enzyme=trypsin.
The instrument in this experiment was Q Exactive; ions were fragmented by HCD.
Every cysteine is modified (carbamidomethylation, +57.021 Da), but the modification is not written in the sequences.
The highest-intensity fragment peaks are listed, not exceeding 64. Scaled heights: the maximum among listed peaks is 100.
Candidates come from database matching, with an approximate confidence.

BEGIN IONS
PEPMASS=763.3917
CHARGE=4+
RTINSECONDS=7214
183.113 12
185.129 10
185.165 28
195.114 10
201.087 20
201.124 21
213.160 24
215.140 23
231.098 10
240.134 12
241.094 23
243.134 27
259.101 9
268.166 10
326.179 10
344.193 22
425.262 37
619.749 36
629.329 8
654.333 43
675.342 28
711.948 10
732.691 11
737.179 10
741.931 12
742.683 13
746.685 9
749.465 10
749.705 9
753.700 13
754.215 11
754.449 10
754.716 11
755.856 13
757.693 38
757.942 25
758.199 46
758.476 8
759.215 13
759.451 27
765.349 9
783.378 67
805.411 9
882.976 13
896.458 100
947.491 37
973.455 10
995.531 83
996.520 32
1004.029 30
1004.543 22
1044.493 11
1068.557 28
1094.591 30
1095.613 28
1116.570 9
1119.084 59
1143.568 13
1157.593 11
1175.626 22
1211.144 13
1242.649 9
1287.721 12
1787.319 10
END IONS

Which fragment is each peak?
425.262 [y3+], 654.333 [y5+], 783.378 [y6+], 896.458 [y7+], 995.531 [y8+], 1094.591 [y9+], 882.976 [y16++], 947.491 [y17++], 1004.029 [y18++], 1068.557 [y19++], 1119.084 [y20++], 1175.626 [y21++], 1211.144 [y22++], 259.101 [b4+], 1044.493 [b11+], 241.094 [b4-H2O+], 183.113 [internal-SL-H2O], 185.129 [internal-AL], 185.165 [internal-VL-CO], 201.087 [internal-EA], 201.124 [internal-SL], 213.160 [internal-VL], 215.140 [internal-LT], 231.098 [internal-TE], 243.134 [internal-LE]

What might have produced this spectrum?
GGGSLEEALTELETGRADAVVVLENDLHR
Certainty: firm

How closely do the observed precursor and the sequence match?
theoretical_mz=763.3902; error=+2.0 ppm.